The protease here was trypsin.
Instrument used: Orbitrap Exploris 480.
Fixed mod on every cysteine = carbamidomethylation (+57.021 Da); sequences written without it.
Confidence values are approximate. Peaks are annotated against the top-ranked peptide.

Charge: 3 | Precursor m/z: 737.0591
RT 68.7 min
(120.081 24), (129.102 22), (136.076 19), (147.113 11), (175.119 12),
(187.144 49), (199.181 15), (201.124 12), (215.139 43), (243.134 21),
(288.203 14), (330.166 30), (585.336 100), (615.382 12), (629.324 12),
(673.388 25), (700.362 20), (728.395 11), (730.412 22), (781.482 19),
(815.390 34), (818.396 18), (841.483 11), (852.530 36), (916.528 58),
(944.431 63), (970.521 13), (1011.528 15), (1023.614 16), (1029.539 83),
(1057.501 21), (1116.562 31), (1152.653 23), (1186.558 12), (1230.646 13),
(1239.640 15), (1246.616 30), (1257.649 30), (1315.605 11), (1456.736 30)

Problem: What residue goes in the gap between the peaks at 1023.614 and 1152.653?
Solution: The residue mass of glutamate (E) is 129.043, which matches the gap of 129.039.

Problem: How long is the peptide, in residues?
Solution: Residue count: 19.

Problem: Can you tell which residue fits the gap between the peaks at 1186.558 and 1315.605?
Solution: The distance between the peaks is 129.047, which fits the residue mass of glutamate (E), 129.043.

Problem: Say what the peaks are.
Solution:
175.119: y1
215.139: a2
243.134: b2
288.203: y2
585.336: y5
700.362: y6
781.482: b7
815.390: y7
944.431: y8
1023.614: b9
1152.653: b10
1186.558: y10
1315.605: y11

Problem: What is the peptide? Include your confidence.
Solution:
  IEKPITVIEEIEDDPAELR, 99%

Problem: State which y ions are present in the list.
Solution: y1, y2, y5, y6, y7, y8, y10 and y11.

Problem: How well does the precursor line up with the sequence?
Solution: Computed m/z 737.0581, giving +1.3 ppm error.